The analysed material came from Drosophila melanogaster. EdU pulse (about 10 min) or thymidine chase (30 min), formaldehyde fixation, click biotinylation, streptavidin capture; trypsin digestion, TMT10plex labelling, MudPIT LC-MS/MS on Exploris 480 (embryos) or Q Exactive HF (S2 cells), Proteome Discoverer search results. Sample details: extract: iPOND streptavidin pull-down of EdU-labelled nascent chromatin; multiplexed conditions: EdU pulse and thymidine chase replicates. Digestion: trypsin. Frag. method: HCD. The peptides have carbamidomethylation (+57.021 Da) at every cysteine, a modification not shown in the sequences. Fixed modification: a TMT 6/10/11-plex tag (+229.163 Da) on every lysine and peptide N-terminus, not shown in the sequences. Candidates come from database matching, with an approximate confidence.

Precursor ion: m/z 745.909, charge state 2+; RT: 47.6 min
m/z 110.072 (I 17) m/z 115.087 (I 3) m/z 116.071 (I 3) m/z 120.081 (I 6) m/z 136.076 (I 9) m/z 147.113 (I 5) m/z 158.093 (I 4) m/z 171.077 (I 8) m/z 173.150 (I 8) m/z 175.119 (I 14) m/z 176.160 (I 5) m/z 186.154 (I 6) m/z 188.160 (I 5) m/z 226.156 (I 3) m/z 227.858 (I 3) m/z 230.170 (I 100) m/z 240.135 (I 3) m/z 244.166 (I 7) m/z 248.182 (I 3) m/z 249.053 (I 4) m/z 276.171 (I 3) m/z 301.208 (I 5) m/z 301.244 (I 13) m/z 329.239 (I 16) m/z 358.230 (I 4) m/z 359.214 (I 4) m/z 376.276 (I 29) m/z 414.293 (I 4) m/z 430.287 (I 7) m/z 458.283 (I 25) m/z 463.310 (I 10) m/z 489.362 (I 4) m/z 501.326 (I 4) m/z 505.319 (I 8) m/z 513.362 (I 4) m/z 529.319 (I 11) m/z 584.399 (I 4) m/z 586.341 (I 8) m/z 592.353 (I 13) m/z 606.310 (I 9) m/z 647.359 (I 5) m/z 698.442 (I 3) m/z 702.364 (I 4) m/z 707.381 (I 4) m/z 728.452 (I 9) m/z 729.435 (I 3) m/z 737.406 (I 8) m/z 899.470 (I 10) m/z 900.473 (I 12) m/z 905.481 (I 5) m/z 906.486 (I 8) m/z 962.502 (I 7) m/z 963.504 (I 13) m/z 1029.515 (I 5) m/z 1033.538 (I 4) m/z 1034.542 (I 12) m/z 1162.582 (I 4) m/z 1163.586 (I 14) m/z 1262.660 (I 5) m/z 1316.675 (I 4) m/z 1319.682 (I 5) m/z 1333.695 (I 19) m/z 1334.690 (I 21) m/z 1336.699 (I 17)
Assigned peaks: 230.17 (cleaved tag); 376.28 (y1); 458.28 (b2); 329.24 (b1); 301.24 (a1); 592.35 (y3); 529.32 (b3); 463.31 (y2); 899.47 (b7); 586.34 (b4); 962.50 (y7); 430.29 (a2); 905.48 (y6); 1033.54 (y8); 501.33 (a3); 1162.58 (y9); 707.38 (y4)
Match: VEAGPTDESK (prob. 0.99)
Elemental formula: C58[13C]8H109N13[15N]2O23
Share of listed intensity explained: 45%
Cleavages seen: 8 of 9
Source protein: 3-hydroxyisobutyryl-CoA hydrolase, mitochondrial (Hibch, Q86BP1)
Protein positions: 111-120
Taxon: Drosophila melanogaster
Observed mass: 1489.803 Da